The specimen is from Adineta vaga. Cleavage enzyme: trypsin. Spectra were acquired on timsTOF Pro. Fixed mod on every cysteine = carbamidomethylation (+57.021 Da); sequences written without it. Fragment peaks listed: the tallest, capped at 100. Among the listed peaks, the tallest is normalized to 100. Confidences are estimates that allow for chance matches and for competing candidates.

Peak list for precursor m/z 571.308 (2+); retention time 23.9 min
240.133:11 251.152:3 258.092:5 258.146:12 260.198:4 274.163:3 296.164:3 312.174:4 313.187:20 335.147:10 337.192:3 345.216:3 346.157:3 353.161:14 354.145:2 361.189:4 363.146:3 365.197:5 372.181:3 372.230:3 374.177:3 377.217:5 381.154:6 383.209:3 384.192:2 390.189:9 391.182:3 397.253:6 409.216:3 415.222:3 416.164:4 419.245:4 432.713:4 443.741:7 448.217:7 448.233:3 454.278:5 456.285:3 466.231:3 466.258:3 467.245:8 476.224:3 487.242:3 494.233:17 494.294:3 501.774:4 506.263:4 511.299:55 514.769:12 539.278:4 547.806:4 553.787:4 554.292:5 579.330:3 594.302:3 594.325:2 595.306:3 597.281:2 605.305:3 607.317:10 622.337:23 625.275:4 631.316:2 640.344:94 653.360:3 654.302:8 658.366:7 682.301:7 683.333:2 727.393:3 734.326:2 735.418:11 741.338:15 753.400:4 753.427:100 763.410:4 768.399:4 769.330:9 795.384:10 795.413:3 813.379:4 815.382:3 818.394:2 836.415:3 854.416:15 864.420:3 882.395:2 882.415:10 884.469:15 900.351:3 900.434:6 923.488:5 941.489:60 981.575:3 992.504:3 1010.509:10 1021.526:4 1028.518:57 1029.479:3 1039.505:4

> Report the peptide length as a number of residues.
Residue count: 11.

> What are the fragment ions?
y2 +LK (260.198), y3 +H (397.253), y4 +G (454.278), y5 +G (511.299), y6 +E (640.344), y7 +I (753.427), y7++ (377.217), y8 +M (884.469), y9 +G (941.489), y10 +S (1028.518), y10++ (514.769), b3 +LSG (258.146), b6 +MIE (631.316), b9 +GGH (882.415), y6-H2O (622.337), y7-H2O (735.418), y9-H2O (923.488), y10-H2O (1010.509), b3-H2O (240.133), a9 (854.416), int(HL) (251.152), int(MIE) (374.177), int(EGGH) (381.154)

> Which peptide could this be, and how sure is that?
LSGMIEGGHLK (prob. 0.99)

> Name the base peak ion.
The peak at m/z 753.427 is the ion y7, which here means the last 7 residues (IEGGHLK), charge 1+.

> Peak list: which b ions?
b3, b6 and b9.

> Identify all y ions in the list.
y2, y3, y4, y5, y6, y7, y8, y9 and y10.

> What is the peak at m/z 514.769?
Ion y10++ is the peak at m/z 514.769: the last 10 residues (SGMIEGGHLK), charge 2+.